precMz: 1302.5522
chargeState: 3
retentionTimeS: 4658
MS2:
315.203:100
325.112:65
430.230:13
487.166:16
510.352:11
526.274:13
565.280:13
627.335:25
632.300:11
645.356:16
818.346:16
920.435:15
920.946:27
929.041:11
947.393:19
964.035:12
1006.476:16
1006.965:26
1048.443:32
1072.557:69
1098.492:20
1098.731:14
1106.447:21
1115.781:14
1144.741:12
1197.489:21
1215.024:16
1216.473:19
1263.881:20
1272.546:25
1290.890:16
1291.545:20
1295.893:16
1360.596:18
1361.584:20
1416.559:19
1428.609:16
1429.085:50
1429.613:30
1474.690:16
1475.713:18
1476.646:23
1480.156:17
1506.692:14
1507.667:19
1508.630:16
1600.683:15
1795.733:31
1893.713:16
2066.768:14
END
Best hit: DASEASKEETPSENGMNN(deam)GDHEVASEDGPSSVSKDPAK as its M+2 isotope - 70% or DASEASKEETPSEN(deam)GMNNGDHEVASEDGPSSVSKDPAK as its M+2 isotope - 10% or DASEASKEETPSENGMN(deam)NGDHEVASEDGPSSVSKDPAK as its M+2 isotope - 5%
Precursor neutral mass: 3904.635 Da (M+2 peak)
Annotation for the leading candidate:
* 315.203 = y3
* 430.230 = y4
* 645.356 = y6
* 1072.557 = y11
* 1474.690 = y15
* 920.435 = y18^2
* 1006.476 = y20^2
* 1215.024 = y24^2
* 1428.609 = y28^2
* 818.346 = b8
* 947.393 = b9
* 1048.443 = b10
* 1361.584 = b13
* 1416.559 = b27^2
* 627.335 = y6-H2O
* 1295.893 = parent-H2O^3

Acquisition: Proteins were cut into peptides with trypsin. Instrument of acquisition: Q Exactive.